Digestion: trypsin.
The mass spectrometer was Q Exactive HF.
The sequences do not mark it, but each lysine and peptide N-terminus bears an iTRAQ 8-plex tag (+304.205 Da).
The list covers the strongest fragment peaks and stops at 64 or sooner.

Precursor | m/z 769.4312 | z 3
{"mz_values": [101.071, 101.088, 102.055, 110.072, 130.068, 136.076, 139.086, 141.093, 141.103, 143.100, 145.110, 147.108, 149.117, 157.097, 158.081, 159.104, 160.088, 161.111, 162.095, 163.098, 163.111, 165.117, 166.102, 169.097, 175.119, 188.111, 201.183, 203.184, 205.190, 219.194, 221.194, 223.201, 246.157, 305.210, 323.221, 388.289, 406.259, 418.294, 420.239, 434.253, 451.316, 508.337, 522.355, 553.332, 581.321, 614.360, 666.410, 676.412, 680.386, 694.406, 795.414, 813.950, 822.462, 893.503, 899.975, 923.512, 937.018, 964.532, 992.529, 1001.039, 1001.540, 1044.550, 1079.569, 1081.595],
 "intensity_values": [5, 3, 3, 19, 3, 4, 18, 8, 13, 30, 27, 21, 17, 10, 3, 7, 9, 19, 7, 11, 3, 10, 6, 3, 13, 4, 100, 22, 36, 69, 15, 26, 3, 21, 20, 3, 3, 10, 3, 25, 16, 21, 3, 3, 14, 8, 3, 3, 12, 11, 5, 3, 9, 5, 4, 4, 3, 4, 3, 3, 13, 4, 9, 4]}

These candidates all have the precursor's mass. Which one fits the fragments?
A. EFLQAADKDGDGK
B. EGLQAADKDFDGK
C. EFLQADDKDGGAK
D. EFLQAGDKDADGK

A, sequence EFLQAADKDGDGK. Looking at matched b and y ions, we get 15 for A, 5 for B, 8 for C and 9 for D.

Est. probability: 99%
Assigned peaks:
- 451.316: y1
- 508.337: y2
- 680.386: y4
- 795.414: y5
- 614.360: y6^2
- 937.018: y12^2
- 434.253: b1
- 581.321: b2
- 694.406: b3
- 822.462: b4
- 893.503: b5
- 964.532: b6
- 1079.569: b7
- 813.950: b9^2
- 899.975: b11^2
- 246.157: y2-17^2
- 406.259: a1
- 553.332: a2
- 666.410: a3
- 101.071: imm Q
- 102.055: imm E
- 305.210: whole tag